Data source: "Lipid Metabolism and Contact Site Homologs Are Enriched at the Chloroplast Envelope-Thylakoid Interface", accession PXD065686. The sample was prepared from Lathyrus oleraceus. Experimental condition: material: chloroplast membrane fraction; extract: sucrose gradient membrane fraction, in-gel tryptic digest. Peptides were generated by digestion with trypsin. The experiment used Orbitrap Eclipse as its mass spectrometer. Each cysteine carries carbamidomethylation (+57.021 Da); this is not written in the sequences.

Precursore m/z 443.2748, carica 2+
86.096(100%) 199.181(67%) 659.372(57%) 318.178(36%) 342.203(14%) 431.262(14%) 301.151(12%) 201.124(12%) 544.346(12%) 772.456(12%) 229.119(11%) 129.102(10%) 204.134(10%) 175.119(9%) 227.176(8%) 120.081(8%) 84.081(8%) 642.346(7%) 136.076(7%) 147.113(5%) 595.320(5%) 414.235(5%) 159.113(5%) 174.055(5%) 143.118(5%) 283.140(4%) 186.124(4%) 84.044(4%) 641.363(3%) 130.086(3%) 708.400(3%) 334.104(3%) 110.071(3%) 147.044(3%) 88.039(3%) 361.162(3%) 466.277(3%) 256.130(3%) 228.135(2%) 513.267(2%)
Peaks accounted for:
84.081 → Imm-K-NH3
86.096 → Imm-L/I
88.039 → Imm-D
129.102 → y1-H2O
130.086 → y1-NH3
147.113 → y1
186.124 → y2-H2O
199.181 → a2
201.124 → int. ID-CO
204.134 → y2
227.176 → b2
228.135 → int. IN
229.119 → int. ID
301.151 → y3-NH3
318.178 → y3
342.203 → b3
414.235 → y4-NH3
431.262 → y4
544.346 → y5
641.363 → y6-H2O
642.346 → y6-NH3
659.372 → y6
772.456 → y7
Candidate peptides:
1) LIDLINGK: 0.98
Mods: none; Molecular formula: C40H72N10O12; Precursor error: +2.2 ppm; Cleavages seen: 7 of 7; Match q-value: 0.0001; Residues whose order the peaks leave open: none